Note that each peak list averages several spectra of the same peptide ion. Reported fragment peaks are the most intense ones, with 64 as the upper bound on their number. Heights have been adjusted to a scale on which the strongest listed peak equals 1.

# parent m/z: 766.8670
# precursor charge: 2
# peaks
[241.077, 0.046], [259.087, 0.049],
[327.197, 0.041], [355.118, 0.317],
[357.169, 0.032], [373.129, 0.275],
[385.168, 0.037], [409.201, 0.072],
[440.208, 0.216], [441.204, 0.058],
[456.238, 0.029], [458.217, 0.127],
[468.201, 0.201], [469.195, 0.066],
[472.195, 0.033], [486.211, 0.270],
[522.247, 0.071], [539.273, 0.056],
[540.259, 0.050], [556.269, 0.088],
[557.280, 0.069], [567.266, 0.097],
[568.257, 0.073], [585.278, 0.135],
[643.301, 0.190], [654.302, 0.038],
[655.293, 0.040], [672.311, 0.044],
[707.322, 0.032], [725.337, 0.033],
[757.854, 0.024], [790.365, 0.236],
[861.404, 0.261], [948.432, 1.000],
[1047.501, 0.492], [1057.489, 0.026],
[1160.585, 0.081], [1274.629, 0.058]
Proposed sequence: EENLVSAFSFFDK
Estimated confidence: 99%
Other possibilities: none found
Modifications: none
Chemical formula: C71H101N15O23
Calculated mass: 1531.7195 Da
Explained intensity: 87%
Bonds covered: 9 of 12
Fragment ions:
- 241.077: b2-H2O
- 259.087: b2
- 327.197: int NLV
- 355.118: b3-H2O
- 357.169: int ENL
- 373.129: b3
- 409.201: y3
- 456.238: int ENLV
- 458.217: a4
- 468.201: b4-H2O
- 486.211: b4
- 556.269: y4
- 557.280: a5
- 567.266: b5-H2O
- 568.257: b5-NH3
- 585.278: b5
- 643.301: y5
- 654.302: b6-H2O
- 655.293: b6-NH3
- 672.311: b6
- 725.337: b7-H2O
- 757.854: p-H2O²⁺
- 790.365: y6
- 861.404: y7
- 948.432: y8
- 1047.501: y9
- 1160.585: y10
- 1274.629: y11

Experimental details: Species sampled: Zea mays. Ion dissociation was performed by CID.